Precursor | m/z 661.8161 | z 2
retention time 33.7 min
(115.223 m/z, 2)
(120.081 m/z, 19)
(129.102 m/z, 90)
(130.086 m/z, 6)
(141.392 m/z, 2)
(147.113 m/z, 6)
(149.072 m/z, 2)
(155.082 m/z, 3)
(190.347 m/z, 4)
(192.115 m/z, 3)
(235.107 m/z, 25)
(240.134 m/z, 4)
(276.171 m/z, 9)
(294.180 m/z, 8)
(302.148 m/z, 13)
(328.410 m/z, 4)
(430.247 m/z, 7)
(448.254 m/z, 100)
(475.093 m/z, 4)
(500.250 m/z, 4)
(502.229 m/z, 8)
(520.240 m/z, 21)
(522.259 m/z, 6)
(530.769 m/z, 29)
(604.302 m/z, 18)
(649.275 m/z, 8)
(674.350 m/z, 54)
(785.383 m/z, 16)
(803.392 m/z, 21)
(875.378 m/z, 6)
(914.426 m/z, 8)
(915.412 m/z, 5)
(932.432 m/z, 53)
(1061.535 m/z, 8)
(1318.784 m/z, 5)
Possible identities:
1. DFKEEPEPGFK | 99%
Mods: none | Molecular formula: C61H87N13O20 | Calculated monoisotopic mass: 1321.6190 Da | Precursor error: -1.0 ppm | Intensity explained: 91% | Backbone bonds with an ion: 8 of 10 | Protein match: Glutamine--tRNA ligase (QARS1, P47897)
Peak annotations: {"147.113": "y1+", "294.180": "y2+", "448.254": "y4+", "674.350": "y6+", "803.392": "y7+", "932.432": "y8+", "530.769": "y9++", "604.302": "y10++", "520.240": "b4+", "875.378": "b7+", "129.102": "y1-H2O+", "130.086": "y1-NH3+", "276.171": "y2-H2O+", "430.247": "y4-H2O+", "785.383": "y7-H2O+", "914.426": "y8-H2O+", "915.412": "y8-NH3+", "522.259": "y9-NH3++", "502.229": "b4-H2O+", "235.107": "a2+", "155.082": "internal PG", "302.148": "internal PGF", "120.081": "imm(F)"}

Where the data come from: This one is from Homo sapiens. The experiment used HCD for fragmentation.